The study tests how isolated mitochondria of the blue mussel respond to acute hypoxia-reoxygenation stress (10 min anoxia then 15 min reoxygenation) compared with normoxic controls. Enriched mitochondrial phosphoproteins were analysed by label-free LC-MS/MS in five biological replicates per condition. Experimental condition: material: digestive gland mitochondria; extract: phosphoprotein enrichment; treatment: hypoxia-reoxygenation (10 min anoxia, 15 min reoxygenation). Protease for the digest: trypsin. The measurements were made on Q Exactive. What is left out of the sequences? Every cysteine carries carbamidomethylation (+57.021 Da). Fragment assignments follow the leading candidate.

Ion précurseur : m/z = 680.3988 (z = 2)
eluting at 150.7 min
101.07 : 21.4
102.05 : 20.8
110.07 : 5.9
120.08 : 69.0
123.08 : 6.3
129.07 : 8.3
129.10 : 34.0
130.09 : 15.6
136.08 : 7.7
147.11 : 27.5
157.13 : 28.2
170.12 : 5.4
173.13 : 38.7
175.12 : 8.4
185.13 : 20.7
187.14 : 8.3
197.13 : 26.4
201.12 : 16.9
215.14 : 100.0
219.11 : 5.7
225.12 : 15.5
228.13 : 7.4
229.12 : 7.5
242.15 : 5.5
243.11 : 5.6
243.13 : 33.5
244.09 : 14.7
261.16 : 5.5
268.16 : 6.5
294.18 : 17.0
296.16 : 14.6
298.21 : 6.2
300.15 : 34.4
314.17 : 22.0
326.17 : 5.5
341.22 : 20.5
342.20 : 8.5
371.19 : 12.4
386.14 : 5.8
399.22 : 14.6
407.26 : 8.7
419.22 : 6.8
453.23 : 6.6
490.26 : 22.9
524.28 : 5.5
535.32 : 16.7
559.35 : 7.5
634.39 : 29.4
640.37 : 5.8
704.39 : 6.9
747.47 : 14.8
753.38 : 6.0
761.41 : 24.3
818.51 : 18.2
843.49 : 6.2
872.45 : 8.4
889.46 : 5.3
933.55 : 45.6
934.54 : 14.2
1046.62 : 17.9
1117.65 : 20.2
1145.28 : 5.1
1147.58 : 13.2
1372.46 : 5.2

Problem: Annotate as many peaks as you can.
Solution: 215.14 a2; 120.08 imm F; 300.15 int. ALD; 129.10 y1-H2O; 243.13 b2; 634.39 y5; 157.13 int. IA-CO; 147.11 y1; 314.17 b3; 101.07 imm Q; 102.05 a1; 185.13 int. IA; 341.22 int. IVQ; 1117.65 y10; 818.51 y7; 1046.62 y9; 294.18 y2; 201.12 int. LD-CO; 535.32 y4; 130.09 y1-NH3; 225.12 b2-H2O; 747.47 y6; 399.22 int. DAIV; 296.16 b3-H2O; 371.19 int. ALDA; 407.26 y3; 229.12 int. LD; 228.13 int. VQ; 298.21 int. IAL; 261.16 int. LF; 242.15 int. QL

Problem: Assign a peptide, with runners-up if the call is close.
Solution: EIALDAIVQLFK
Chance of being right: 0.99

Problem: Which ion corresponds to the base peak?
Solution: The annotation at m/z 215.14 is a2, which stands for the first 2 residues (EI), charge 1+, minus CO.

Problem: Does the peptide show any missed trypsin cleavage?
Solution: None present.

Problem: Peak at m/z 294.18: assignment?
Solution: Assignment for m/z 294.18: y2, i.e. the last 2 residues (FK), charge 1+.